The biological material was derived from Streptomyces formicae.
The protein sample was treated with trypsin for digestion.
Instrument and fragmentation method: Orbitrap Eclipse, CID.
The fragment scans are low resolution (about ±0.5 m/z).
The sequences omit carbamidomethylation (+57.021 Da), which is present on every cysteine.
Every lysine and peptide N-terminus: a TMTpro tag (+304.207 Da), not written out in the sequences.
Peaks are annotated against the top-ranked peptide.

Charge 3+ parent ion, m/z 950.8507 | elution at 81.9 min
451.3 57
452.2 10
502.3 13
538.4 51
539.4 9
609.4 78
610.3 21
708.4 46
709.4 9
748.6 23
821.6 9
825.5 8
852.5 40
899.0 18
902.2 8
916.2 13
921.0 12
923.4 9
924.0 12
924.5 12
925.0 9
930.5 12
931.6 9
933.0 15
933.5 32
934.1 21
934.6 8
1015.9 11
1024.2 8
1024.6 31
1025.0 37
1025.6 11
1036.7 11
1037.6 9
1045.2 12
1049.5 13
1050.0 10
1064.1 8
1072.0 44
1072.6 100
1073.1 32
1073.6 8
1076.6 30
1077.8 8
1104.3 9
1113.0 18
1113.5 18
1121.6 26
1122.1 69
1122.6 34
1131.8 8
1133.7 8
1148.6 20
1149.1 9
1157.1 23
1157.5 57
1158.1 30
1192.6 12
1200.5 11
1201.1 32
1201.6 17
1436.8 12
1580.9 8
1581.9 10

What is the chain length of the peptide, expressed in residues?
It has 22 residues.

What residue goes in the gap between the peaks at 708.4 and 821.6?
Difference 113.2, in line with leucine or isoleucine (L/I) (residue mass 113.1).

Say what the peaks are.
451.3 [y1]; 452.2 [y1 13C]; 538.4 [y2]; 539.4 [y2 13C]; 609.4 [y3]; 610.3 [y3 13C]; 708.4 [y4]; 709.4 [y4 13C]; 748.6 [b4]; 821.6 [y5]; 825.5 [b14-H2O^2+]; 899.0 [b15-H2O^2+]; 930.5 [b6-H2O]; 1036.7 [y7]; 1072.0 [b18^2+]; 1076.6 [b7]; 1122.1 [b19^2+]; 1133.7 [b8]; 1157.5 [b20^2+]; 1201.1 [b21^2+]; 1436.8 [b11]; 1580.9 [b13]

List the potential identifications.
TQTLSLQGSTDGSSFSQLVASK (firm, 99%)

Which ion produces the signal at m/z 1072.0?
m/z 1072.0 corresponds to b18^2+, i.e. the first 18 residues (TQTLSLQGSTDGSSFSQL), charge 2+.

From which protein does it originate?
Mycodextranase (KY5_7912c, A0A291QM58), residues 673 to 694.

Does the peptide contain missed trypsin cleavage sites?
It has none.